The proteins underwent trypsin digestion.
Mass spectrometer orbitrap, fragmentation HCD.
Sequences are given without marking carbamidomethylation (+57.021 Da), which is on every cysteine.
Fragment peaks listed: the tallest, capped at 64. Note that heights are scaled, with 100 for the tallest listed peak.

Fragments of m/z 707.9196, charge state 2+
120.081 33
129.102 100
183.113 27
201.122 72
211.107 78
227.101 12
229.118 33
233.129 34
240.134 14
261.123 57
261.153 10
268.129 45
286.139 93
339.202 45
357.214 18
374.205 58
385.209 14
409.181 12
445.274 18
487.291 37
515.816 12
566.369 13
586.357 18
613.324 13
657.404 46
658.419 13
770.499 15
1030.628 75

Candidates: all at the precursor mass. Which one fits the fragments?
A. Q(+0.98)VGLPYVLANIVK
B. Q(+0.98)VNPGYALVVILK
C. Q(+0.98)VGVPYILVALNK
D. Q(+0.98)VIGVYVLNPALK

C (Q(+0.98)VGVPYILVALNK). The number of matched b and y ions is 2 for A, 1 for B, 8 for C and 1 for D.

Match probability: 99%
Identified fragments: 261.153 = y2 | 445.274 = y4 | 770.499 = y7 | 1030.628 = y9 | 515.816 = y9²⁺ | 229.118 = b2 | 286.139 = b3 | 385.209 = b4 | 129.102 = y1-H2O | 357.214 = y3-NH3 | 211.107 = b2-H2O | 268.129 = b3-H2O | 201.122 = a2 | 233.129 = internal-PY-CO | 261.123 = internal-PY | 374.205 = internal-PYI | 487.291 = internal-PYIL | 586.357 = internal-PYILV